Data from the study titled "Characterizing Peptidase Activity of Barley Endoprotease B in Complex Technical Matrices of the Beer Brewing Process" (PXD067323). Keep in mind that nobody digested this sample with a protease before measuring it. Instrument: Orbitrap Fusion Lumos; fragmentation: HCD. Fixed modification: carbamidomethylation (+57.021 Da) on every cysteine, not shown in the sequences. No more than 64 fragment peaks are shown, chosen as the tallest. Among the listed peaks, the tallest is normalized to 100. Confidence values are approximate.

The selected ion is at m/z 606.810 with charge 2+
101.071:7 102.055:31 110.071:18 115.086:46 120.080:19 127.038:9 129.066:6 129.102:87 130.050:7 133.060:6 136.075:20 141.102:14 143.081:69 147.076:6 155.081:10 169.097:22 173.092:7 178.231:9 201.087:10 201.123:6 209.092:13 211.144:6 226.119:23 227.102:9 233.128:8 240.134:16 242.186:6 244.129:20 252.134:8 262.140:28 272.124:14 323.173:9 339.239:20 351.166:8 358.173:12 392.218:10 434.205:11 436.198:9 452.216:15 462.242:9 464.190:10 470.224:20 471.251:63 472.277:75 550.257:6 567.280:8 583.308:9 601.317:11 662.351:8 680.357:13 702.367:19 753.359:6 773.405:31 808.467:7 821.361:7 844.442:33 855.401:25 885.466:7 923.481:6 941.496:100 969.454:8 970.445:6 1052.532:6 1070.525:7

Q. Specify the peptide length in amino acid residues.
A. Residues: 12.

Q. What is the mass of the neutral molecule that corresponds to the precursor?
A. The m/z less the proton mass (1.00728), all multiplied by 2, is 1211.605 Da.

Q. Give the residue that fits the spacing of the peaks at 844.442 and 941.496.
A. The observed gap, 97.054, agrees with the residue mass of proline (P), 97.053.

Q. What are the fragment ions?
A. {"y2 +KD": 262.140, "y4 +PL": 472.277, "y5 +E": 601.317, "y6 +T": 702.367, "y7 +A": 773.405, "y8 +A": 844.442, "y9 +P": 941.496, "y9 2+": 471.251, "b2 +AA": 143.081, "b3 +E": 272.124, "y5-H2O": 583.308, "y9-H2O": 923.481, "y9-H2O 2+": 462.242, "y10-H2O": 1052.532, "b4-H2O": 351.166, "a2": 115.086, "a3": 244.129, "internal PA-CO": 141.102, "internal AT-H2O": 155.081, "internal PA": 169.097, "internal AT": 173.092, "internal AE": 201.087, "internal EP-H2O": 209.092, "internal PL": 211.144, "internal EP": 227.102, "internal PAA": 240.134, "internal LK": 242.186, "internal PLK": 339.239, "internal PAATE": 470.224, "internal PAATEP": 567.280, "immonium E": 102.055}

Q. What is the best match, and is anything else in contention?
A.
1. AAEPAATEPLKD, 0.99

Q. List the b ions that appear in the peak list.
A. b2 and b3.